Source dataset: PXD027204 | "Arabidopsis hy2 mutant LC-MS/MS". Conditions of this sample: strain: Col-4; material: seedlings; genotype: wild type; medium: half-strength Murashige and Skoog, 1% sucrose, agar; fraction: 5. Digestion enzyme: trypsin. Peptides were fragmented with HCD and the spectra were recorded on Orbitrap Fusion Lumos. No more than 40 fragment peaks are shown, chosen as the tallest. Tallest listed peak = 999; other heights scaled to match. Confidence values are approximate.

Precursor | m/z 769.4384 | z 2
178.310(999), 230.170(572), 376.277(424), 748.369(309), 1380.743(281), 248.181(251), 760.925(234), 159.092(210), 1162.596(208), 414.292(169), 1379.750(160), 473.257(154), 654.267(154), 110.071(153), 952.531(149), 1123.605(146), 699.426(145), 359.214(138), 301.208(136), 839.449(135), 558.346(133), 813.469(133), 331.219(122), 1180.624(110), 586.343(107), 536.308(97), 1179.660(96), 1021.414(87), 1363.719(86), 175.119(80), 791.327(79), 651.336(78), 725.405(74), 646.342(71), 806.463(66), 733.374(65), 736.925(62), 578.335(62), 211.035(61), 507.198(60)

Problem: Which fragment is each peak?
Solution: y1+ +K[+229.1629] = 376.277, y3+ +SD = 578.335, y4+ +F = 725.405, y5+ +N = 839.449, y6+ +L = 952.531, y8+ +NI = 1179.660, b1+ +[+229.1629]-E = 359.214, b2+ +N = 473.257, b3+ +I = 586.343, b4+ +L = 699.426, b5+ +N = 813.469, b8+ +FSD = 1162.596, a1+ = 331.219, a3+ = 558.346, parent-NH3++ = 760.925, cleaved tag = 230.170

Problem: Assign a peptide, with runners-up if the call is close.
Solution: [+229.1629]-ENILNFSDK[+229.1629] (confidence 0.99)
Likely also present: [+229.1629]-EWTSPFEGK[+229.1629] [z=2] - b3+ = 646.342, b4+ = 733.374, y5+ = 806.463, y8+ = 1180.624